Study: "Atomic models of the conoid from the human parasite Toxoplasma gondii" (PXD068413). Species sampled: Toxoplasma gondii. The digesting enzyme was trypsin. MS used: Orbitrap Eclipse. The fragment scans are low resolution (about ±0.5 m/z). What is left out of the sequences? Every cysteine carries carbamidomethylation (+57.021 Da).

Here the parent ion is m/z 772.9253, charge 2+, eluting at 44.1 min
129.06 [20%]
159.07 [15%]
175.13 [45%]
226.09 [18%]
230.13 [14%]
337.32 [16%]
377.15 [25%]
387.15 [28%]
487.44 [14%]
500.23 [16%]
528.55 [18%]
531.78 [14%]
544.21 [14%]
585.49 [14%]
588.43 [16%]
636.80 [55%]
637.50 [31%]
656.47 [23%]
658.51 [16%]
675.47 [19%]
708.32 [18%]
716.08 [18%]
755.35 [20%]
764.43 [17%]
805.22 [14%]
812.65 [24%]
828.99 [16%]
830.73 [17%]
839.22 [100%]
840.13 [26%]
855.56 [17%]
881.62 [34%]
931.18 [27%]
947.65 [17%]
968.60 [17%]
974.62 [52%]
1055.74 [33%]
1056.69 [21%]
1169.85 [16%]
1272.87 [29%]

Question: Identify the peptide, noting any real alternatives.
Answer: SAAFLSSPKPSLSPR [confident]

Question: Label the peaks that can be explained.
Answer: 175.13 (y1) | 881.62 (y8) | 1055.74 (y10) | 637.50 (b13++) | 377.15 (b4) | 656.47 (y6) | 1056.69 (y10 M+1) | 528.55 (y10++) | 968.60 (y9 or b10-H2O) | 658.51 (y12++) | 159.07 (b2) | 230.13 (b3)

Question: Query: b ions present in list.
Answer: b2, b3, b4 and b13.